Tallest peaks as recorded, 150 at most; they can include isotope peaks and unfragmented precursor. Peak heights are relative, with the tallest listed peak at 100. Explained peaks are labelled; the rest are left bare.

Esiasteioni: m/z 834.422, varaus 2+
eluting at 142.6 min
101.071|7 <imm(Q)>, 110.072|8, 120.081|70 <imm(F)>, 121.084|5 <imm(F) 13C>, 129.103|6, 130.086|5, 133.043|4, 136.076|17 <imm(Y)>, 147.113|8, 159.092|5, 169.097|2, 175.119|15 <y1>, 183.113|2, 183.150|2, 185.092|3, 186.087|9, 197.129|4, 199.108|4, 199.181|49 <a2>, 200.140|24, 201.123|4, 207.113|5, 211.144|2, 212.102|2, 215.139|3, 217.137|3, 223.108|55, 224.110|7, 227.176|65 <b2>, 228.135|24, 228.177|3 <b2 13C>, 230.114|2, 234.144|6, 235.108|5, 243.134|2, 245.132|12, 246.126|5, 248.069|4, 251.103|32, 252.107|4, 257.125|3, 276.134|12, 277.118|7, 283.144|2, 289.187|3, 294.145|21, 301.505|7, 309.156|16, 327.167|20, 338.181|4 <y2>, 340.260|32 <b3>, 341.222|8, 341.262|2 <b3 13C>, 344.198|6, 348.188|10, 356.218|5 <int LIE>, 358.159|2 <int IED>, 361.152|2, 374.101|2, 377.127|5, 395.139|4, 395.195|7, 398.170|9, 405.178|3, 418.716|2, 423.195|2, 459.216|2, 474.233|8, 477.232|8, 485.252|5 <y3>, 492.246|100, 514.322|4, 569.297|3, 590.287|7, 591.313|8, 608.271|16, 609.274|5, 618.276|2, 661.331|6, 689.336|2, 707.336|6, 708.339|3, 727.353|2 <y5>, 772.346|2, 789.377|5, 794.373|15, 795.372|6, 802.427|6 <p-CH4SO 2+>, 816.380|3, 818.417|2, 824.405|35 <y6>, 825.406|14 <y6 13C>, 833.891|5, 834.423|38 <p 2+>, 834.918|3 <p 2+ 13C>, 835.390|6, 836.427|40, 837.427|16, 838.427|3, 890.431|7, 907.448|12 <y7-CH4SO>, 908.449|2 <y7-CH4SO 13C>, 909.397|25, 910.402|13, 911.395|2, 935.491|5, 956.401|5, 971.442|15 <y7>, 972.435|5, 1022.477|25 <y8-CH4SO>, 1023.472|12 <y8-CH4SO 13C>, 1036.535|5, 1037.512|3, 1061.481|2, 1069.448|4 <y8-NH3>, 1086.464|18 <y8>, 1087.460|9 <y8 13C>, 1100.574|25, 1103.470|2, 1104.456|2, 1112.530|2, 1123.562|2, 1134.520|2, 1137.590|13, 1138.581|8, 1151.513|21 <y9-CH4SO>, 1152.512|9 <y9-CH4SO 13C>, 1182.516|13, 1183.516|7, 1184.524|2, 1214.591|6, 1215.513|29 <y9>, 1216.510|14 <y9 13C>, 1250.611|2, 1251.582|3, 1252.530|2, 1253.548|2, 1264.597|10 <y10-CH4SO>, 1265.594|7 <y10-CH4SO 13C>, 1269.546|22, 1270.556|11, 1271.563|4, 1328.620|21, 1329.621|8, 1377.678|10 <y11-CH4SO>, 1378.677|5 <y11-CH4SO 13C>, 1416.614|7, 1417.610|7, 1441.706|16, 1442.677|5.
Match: LILIEDM[Oxidation]PNQFYR (highly likely)
Monoisotopic mass: 1666.8389 Da
Backbone bonds with an ion: 10 of 12
Measured neutral mass: 1666.829 Da
Residues the ladder does not order: N9-Q10
Likely interfering peptide: NIINNPLTQADWAAK [z=2] - 147.113 [y1] | 228.135 [b2] | 289.187 [y3] | 341.222 [b3] | 661.331 [y6] | 1100.574 [y10]

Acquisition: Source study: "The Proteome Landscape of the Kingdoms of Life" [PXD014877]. For digestion, trypsin was used. Peptides were fragmented with HCD and the spectra were recorded on Q Exactive.